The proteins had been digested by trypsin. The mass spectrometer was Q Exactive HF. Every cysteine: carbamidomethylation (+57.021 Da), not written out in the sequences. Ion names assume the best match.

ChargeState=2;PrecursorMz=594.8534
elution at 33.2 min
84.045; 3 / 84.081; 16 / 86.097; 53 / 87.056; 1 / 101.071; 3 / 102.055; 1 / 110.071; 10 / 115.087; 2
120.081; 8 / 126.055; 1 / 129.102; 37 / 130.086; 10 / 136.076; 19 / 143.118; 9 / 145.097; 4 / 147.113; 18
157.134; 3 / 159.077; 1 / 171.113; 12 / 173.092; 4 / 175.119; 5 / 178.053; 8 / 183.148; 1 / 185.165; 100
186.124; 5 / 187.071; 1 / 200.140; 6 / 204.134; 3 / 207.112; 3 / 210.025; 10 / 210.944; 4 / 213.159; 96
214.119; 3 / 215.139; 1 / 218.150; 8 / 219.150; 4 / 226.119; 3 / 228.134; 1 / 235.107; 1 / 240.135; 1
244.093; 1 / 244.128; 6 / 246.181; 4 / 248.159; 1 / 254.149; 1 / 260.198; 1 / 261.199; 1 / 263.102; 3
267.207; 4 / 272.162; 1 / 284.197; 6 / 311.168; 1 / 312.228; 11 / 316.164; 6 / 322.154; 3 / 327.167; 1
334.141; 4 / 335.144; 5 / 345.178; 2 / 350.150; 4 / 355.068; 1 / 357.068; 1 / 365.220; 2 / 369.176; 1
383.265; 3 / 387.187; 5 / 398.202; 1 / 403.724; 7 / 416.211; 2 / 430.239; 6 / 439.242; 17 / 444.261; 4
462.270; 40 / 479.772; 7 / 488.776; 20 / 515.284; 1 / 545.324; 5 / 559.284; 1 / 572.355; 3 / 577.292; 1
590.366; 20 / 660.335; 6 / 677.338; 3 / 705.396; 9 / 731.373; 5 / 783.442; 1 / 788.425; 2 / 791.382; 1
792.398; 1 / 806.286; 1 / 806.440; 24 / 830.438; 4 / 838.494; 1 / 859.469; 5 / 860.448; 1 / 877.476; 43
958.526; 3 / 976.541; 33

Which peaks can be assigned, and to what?
a2 (185.17) | b2 (213.16) | L/I immonium (86.10) | y8 (877.48) | y4 (462.27) | y1-H2O (129.10) | y9 (976.54) | y7 (806.44) | y5 (590.37) | y9++ (488.78) | y1 (147.11) | y8++ (439.24) | K-NH3 immonium (84.08) | int. VA (171.11) | b3 (312.23) | y1-NH3 (130.09) | int. VA-CO (143.12) | y6 (705.40) | y2 (218.15) | F immonium (120.08) | y7++ (403.72) | y9-H2O++ (479.77) | int. LVA (284.20) | y8-H2O++ (430.24) | y2-H2O (200.14) | int. DK (244.13) | int. PFA (316.16) | y8-H2O (859.47) | y10++ (545.32) | int. VATD (387.19) | int. AT (173.09) | y4-H2O (444.26) | int. AT-CO (145.10) | b4 (383.27) | y3 (365.22) | int. TDK (345.18) | y7-H2O (788.43) | int. ATDK (416.21) | y8-NH3 (860.45) | int. TDK-H2O (327.17) | int. VAT (272.16) | int. VAT-H2O (254.15)

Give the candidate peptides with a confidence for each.
VLVATDKPFAK
Est. probability: 99%

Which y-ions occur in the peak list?
y1, y2, y3, y4, y5, y6, y7, y8, y9 and y10.

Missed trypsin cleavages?
No.